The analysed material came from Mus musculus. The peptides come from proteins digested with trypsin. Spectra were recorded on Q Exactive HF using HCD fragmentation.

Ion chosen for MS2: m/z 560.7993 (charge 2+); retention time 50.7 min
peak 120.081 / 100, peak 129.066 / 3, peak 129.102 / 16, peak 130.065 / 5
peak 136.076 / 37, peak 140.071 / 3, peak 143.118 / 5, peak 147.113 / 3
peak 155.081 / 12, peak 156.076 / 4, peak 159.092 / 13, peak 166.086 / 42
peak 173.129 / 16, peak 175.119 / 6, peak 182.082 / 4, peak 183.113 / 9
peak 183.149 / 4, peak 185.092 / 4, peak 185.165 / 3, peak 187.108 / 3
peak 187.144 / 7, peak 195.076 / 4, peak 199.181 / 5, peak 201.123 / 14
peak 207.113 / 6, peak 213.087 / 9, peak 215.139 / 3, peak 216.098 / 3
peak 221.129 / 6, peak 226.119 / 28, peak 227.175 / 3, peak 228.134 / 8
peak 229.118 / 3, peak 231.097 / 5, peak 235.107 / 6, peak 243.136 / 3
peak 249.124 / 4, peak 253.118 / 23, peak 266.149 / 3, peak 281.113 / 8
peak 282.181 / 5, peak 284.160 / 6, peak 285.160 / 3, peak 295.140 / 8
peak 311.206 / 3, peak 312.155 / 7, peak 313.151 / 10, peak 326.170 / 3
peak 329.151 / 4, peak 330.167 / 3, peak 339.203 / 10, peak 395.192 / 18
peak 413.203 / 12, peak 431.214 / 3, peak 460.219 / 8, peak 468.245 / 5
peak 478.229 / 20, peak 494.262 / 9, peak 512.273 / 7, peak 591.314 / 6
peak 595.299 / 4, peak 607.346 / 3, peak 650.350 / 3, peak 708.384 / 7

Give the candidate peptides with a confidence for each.
1. ETVTVLPGASF (prob. 99%)

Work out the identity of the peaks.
[(120.081, "F immonium"), (129.066, "internal-GA"), (155.081, "internal-PG"), (166.086, "y1"), (173.129, "internal-TV-CO"), (183.113, "internal-TV-H2O"), (201.123, "internal-TV"), (213.087, "b2-H2O"), (216.098, "internal-GAS"), (226.119, "internal-PGA"), (231.097, "b2"), (235.107, "y2-H2O"), (253.118, "y2"), (312.155, "b3-H2O"), (313.151, "internal-PGAS"), (330.167, "b3"), (339.203, "internal-LPGA"), (413.203, "b4-H2O"), (431.214, "b4"), (460.219, "y5-H2O"), (478.229, "y5"), (512.273, "b5-H2O"), (591.314, "y6")]